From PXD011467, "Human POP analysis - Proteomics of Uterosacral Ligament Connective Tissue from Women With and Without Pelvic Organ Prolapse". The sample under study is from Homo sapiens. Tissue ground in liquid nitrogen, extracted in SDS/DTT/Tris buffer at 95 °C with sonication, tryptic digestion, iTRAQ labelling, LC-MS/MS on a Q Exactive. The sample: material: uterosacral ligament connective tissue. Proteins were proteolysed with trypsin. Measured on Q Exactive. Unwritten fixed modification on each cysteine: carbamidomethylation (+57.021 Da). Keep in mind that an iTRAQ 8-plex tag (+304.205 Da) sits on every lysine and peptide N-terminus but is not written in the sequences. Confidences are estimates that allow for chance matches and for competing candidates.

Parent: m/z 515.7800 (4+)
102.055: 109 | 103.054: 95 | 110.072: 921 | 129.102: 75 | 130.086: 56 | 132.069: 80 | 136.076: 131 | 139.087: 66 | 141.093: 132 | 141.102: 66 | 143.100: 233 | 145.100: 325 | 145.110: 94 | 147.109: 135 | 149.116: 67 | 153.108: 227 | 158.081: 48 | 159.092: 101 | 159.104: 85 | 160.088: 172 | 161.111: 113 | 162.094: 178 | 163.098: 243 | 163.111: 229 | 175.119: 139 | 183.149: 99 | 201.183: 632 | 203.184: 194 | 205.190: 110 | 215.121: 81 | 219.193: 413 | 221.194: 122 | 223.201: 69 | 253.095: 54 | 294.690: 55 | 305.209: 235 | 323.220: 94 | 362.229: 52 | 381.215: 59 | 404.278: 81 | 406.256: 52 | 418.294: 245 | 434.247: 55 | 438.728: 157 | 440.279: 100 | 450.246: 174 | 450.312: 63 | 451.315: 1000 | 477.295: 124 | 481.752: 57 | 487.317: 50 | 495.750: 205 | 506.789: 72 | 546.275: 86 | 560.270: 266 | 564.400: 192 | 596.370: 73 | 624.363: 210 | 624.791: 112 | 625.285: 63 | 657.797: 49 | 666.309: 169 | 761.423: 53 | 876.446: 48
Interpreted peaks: 451.315: y(1) +K | 564.400: y(2) +L | 406.256: b(1) +T | 477.295: b(2) +A | 624.363: b(3) +F | 761.423: b(4) +H | 381.215: b(4)++ | 876.446: b(5) +D | 438.728: b(5)++ | 495.750: b(6)++ +N | 560.270: b(7)++ +E | 624.791: b(8)++ +E | 666.309: b(9)-H2O++ | 596.370: a(3) | 102.055: imm. E | 110.072: imm. H | 305.209: intact tag
Possible peptides: {"TAFHDNEETFLK": "99%"}
PTMs: only the fixed ones
Chemical formula: C79[13C]14H142N22[15N]2O28
Precursor mass error: +3.5 ppm
Bonds covered: 10 of 11
Source protein: Albumin (ALB, P02768)
Organism: Homo sapiens
Residues whose order the peaks leave open: T9-F10